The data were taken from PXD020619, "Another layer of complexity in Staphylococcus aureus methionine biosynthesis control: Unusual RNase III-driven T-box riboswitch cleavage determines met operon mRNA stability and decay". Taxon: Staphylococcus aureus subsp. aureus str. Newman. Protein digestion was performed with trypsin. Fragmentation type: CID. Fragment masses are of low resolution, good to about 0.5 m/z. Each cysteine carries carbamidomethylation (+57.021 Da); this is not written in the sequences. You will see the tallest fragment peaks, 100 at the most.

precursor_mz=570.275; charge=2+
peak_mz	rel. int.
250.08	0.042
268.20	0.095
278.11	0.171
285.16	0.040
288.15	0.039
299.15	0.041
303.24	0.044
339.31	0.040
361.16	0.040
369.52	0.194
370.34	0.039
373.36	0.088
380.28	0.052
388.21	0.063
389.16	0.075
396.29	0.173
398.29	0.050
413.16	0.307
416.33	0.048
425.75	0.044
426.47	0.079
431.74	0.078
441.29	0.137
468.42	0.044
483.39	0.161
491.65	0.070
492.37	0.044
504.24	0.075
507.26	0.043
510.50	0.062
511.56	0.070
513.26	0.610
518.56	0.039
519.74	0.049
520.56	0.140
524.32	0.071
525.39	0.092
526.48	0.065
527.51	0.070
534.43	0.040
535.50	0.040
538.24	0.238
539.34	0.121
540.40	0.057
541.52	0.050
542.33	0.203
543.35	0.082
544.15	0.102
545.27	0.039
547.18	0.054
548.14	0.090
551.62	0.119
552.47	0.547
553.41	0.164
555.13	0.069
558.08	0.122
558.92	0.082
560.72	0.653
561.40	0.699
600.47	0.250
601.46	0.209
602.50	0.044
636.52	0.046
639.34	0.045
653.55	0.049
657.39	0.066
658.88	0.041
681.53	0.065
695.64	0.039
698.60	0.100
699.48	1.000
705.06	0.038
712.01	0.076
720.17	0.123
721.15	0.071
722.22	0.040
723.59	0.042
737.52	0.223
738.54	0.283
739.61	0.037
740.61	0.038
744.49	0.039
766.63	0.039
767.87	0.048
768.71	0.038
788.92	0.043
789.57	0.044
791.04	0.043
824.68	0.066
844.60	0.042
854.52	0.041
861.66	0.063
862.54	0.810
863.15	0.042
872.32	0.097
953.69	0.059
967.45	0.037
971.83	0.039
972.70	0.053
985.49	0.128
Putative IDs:
  GGYYESSGALK[Label:13C(6)15N(2)] (99%)
Chemical formula: C44[13C]6H74N10[15N]2O18
Share of listed intensity explained: 36%
Protein: Glucose-6-phosphate 1-dehydrogenase (zwf, A0A0H3KGM7)
Location: 228-238
Organism: Staphylococcus aureus
Fragment matches:
268.20 y2
278.11 b3
339.31 y3
396.29 y4
441.29 b4
483.39 y5
513.26 y9^2
561.40 p-18^2
639.34 b6-18
657.39 b6
681.53 y7-18
699.48 y7
862.54 y8
872.32 b9
967.45 b10-18
985.49 b10